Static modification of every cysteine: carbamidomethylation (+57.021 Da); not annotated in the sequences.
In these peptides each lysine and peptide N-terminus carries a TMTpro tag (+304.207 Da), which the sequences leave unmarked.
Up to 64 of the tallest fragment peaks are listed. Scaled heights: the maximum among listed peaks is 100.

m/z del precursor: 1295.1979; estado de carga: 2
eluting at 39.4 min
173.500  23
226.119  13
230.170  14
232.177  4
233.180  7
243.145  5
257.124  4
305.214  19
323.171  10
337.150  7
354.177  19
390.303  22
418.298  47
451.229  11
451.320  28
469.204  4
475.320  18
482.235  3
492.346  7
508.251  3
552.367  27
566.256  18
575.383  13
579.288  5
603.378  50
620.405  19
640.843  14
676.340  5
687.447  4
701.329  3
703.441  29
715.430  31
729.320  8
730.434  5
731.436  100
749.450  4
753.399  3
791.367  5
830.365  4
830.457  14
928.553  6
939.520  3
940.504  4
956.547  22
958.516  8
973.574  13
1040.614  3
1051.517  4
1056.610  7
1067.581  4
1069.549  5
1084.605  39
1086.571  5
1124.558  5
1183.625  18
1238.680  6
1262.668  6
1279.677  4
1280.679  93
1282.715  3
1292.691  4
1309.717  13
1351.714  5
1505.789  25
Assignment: IGQQPQQPGAPPQQDYTK
Posterior probability: 99%
Chemical formula: C102[13C]14H183N27[15N]4O35
Precursor error: -1.2 ppm
Bond coverage: 15 of 17
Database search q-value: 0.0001
Protein's organism: Rattus norvegicus
Measured neutral mass: 2588.381 Da
Stretches of unproven order: P5-Q6, P8-G9
Fragment assignments: 226.119: internal-QP, 257.124: internal-QQ, 305.214: whole tag, 323.171: internal-PPQ, 354.177: internal-QQP, 390.303: a1, 418.298: b1, 451.229: internal-PQQP, 451.320: y1, 469.204: internal-PQQD, 475.320: b2, 482.235: internal-QQPQ, 508.251: internal-PQQPG, 552.367: y2, 566.256: internal-PPQQD, 575.383: a3, 579.288: internal-PQQPGA, 603.378: b3, 703.441: a4, 715.430: y3, 729.320: internal-PPQQDY, 731.436: b4, 753.399: y11 2+, 830.457: y4, 928.553: a6, 939.520: b6-NH3, 940.504: y5-H2O, 956.547: b6, 958.516: y5, 1056.610: a7, 1067.581: b7-NH3, 1069.549: y6-NH3, 1084.605: b7, 1086.571: y6, 1183.625: y7, 1238.680: b9, 1262.668: y8-H2O, 1280.679: y8, 1292.691: b10-NH3, 1309.717: b10, 1351.714: y9, 1505.789: y11

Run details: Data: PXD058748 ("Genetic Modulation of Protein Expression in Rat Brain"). Sample species: Rattus norvegicus. Sample conditions: material: whole brain. Proteolytic enzyme: trypsin. Acquired on Orbitrap Fusion with HCD.